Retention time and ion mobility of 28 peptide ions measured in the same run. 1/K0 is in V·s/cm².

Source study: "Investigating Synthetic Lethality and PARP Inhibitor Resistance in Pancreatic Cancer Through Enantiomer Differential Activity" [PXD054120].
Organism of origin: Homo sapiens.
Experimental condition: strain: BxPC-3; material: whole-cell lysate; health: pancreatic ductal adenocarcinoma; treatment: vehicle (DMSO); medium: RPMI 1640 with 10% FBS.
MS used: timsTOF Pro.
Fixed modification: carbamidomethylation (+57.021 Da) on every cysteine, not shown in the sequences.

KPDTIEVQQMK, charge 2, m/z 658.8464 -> 1/K0 0.941, RT 18.7 min
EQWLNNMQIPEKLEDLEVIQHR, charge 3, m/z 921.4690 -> 1/K0 1.104, RT 46.5 min
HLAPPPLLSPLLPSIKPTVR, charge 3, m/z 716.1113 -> 1/K0 1.065, RT 44.8 min
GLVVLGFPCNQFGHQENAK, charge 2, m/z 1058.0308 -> 1/K0 1.231, RT 39.2 min
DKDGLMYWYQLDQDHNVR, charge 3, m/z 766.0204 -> 1/K0 0.953, RT 38.4 min
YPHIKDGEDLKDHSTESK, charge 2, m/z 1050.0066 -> 1/K0 1.133, RT 16.2 min
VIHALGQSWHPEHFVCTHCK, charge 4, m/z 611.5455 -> 1/K0 0.843, RT 25.9 min
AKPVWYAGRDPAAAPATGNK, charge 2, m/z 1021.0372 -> 1/K0 1.174, RT 21.8 min
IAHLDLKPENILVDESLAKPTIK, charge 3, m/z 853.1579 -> 1/K0 1.084, RT 39.5 min
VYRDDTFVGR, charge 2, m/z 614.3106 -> 1/K0 0.930, RT 19.4 min
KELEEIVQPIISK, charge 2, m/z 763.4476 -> 1/K0 1.021, RT 30.4 min
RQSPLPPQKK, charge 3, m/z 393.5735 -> 1/K0 0.715, RT 10.0 min
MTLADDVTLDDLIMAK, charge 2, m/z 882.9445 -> 1/K0 1.125, RT 52.6 min
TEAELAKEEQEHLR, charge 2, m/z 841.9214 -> 1/K0 1.111, RT 21.0 min
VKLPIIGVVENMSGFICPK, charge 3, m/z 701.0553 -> 1/K0 0.937, RT 56.8 min
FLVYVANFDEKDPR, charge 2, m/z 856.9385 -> 1/K0 1.167, RT 37.4 min
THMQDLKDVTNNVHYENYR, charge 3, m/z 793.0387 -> 1/K0 1.010, RT 26.4 min
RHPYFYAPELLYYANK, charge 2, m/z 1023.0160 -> 1/K0 1.176, RT 38.5 min
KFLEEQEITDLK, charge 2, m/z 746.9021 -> 1/K0 1.048, RT 31.4 min
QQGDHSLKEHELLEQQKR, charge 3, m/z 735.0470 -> 1/K0 0.952, RT 14.6 min
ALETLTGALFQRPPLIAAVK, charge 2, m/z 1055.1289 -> 1/K0 1.301, RT 49.5 min
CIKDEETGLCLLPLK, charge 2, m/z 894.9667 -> 1/K0 1.138, RT 39.3 min
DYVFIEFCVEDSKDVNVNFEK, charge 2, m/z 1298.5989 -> 1/K0 1.391, RT 58.4 min
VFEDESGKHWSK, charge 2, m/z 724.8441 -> 1/K0 0.992, RT 16.2 min
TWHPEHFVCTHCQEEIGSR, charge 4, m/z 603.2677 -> 1/K0 0.898, RT 23.9 min
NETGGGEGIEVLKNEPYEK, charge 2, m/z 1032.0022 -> 1/K0 1.227, RT 28.3 min
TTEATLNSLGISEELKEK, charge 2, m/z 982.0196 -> 1/K0 1.227, RT 34.4 min
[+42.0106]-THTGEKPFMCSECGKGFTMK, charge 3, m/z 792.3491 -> 1/K0 0.996, RT 27.4 min